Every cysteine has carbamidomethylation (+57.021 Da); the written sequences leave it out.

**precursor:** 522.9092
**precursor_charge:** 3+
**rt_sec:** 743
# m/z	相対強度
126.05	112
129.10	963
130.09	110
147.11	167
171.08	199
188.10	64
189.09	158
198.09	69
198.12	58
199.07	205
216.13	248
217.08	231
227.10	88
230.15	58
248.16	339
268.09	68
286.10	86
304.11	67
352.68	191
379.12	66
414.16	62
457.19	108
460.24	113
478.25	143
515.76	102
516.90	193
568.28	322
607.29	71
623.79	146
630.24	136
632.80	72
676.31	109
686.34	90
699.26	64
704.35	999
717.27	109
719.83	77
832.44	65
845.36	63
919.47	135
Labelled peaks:
147.11 → y1
248.16 → y2
478.25 → y4
607.29 → y5
704.35 → y6
352.68 → y6^2
832.44 → y7
919.47 → y8
460.24 → y8^2
568.28 → y10^2
632.80 → y11^2
676.31 → y12^2
719.83 → y13^2
129.10 → y1-H2O
130.09 → y1-NH3
230.15 → y2-H2O
686.34 → y6-H2O
515.76 → y9-H2O^2
623.79 → y11-H2O^2
198.09 → b2-H2O
199.07 → b2-NH3
286.10 → b3-NH3
414.16 → b4-H2O
630.24 → b6-H2O
717.27 → b7-H2O
845.36 → b8-H2O
188.10 → a2
516.90 → precursor-H2O^3
189.09 → internal SE-CO
198.12 → internal SK-H2O
216.13 → internal SK
217.08 → internal SE
227.10 → internal PE
304.11 → internal SSE
457.19 → internal PETE
Peptide matches:
#1 QSSESESKPETETK, near certain, 99%
Modifications: none
Molecular formula: C62H103N17O30
Precursor mass error: +0.1 ppm
Bond coverage: 11 of 13
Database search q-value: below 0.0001
From protein: Venom dipeptidyl peptidase 4 (LOC113501552, A0A7E5WD01)
Location: 396-409
Protein's organism: Trichoplusia ni

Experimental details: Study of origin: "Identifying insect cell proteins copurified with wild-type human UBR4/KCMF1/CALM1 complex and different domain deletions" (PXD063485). The origin of the sample is Trichoplusia ni. The peptides result from digestion with trypsin. Acquired on Orbitrap Exploris 480 with HCD.